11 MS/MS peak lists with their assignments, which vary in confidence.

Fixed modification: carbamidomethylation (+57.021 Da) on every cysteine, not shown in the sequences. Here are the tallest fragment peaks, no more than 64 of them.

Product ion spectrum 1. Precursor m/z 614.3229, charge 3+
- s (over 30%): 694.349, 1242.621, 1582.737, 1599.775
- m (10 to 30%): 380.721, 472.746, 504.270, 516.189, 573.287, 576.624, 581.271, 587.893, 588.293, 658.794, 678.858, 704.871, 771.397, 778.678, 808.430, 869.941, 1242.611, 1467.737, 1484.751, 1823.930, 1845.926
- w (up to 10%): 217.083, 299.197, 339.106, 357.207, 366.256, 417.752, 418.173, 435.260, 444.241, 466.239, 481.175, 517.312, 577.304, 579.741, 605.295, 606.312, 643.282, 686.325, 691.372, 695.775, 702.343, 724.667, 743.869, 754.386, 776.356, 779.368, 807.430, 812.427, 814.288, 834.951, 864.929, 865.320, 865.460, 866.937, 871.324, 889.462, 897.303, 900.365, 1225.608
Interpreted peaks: -
First choice: no reliable match

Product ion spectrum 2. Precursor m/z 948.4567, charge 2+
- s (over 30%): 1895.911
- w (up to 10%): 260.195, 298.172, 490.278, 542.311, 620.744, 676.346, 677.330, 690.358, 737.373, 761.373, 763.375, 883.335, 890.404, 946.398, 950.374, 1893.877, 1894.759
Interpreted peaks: {"y4": 490.28, "b5": 677.33, "p": 1895.91}
First choice: RLDEYTQEEIEAFPR
Confidence in the match: 60%

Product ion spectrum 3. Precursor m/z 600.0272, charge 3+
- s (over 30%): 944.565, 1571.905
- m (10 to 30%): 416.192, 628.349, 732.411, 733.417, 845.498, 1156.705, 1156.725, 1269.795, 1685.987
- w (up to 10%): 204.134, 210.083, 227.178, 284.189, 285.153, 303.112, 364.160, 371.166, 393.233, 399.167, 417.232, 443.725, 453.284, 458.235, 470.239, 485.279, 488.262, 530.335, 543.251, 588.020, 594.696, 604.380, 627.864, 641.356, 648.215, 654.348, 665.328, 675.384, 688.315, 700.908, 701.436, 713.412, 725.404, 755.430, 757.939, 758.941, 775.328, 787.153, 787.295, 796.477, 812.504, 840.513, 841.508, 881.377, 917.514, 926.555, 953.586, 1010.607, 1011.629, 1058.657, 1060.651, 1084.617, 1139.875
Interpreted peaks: -
First choice: unknown

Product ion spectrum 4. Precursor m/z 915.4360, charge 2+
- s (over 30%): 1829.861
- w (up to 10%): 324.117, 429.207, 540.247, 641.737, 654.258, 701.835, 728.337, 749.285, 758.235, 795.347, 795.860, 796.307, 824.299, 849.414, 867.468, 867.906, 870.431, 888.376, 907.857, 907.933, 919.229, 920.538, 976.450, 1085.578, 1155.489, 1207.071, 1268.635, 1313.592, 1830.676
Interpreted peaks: -
First choice: unidentified

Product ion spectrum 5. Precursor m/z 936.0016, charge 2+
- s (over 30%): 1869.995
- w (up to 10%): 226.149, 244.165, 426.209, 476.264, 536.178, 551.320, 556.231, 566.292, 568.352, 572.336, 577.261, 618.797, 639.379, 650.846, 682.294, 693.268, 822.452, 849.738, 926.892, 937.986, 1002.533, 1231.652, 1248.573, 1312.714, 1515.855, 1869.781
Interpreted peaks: -
First choice: unidentified

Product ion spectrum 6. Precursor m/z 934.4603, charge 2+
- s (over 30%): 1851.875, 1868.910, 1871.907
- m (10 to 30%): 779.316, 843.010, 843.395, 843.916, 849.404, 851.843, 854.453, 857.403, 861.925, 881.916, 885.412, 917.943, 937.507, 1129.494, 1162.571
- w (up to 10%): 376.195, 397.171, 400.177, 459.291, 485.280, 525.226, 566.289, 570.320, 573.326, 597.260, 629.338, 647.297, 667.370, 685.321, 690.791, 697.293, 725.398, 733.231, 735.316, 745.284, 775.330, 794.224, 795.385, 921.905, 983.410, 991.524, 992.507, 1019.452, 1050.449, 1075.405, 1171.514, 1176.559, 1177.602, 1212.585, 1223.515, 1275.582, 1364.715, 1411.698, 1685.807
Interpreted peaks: -
First choice: none found

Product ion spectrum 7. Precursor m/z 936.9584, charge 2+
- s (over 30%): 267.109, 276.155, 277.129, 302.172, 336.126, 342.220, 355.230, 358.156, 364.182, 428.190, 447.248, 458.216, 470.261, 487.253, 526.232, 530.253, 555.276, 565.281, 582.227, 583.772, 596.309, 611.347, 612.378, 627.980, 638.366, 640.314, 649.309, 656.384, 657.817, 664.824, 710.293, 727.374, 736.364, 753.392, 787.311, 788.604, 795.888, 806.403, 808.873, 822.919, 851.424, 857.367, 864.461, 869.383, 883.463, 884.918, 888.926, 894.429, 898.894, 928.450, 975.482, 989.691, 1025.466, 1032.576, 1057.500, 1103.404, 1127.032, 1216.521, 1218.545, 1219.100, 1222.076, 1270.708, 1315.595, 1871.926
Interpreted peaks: -
First choice: no reliable match

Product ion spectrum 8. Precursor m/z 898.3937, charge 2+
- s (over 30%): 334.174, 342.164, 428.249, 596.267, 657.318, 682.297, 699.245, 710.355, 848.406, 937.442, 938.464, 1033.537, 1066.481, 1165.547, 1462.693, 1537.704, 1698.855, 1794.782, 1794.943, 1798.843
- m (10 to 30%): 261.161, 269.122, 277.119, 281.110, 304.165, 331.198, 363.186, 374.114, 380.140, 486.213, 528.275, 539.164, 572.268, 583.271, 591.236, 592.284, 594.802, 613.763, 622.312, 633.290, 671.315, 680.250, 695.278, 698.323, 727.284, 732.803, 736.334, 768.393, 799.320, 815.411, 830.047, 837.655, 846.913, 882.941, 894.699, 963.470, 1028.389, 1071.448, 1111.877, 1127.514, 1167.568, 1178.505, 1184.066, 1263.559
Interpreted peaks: -
First choice: unidentified

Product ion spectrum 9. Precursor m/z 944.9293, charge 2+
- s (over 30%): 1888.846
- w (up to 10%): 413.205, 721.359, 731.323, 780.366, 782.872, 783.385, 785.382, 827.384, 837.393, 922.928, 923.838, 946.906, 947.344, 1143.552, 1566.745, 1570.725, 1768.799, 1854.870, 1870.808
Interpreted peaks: -
First choice: unknown

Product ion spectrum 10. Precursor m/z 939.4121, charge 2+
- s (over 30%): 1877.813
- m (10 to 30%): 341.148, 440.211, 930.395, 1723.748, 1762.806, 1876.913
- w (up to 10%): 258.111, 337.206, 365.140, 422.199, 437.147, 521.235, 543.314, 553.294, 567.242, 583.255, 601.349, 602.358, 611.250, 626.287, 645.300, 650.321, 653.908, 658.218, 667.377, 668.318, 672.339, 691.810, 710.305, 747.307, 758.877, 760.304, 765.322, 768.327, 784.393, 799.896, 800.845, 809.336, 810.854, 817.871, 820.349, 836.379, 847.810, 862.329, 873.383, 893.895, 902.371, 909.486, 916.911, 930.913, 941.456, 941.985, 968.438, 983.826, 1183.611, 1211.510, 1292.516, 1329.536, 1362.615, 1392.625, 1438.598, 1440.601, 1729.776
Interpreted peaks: -
First choice: not identified

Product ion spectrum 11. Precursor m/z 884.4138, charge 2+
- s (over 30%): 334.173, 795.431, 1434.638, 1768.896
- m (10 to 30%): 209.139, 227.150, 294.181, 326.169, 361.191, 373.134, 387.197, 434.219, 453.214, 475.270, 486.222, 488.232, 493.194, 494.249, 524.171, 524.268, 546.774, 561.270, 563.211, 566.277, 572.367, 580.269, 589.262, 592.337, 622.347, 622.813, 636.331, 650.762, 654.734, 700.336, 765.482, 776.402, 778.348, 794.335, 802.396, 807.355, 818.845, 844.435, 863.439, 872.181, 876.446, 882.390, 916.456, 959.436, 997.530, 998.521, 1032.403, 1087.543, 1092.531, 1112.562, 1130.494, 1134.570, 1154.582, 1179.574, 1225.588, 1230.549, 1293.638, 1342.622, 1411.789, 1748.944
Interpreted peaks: -
First choice: unknown

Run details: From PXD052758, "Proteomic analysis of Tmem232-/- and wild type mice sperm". The sample derives from Mus musculus. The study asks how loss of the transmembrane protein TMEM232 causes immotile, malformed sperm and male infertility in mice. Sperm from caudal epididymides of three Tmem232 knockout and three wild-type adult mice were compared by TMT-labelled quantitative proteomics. Protease for the digest: trypsin. Analysis was carried out on timsTOF Pro. Fragment peaks have been charge-reduced to 1+ wherever their charge could be determined.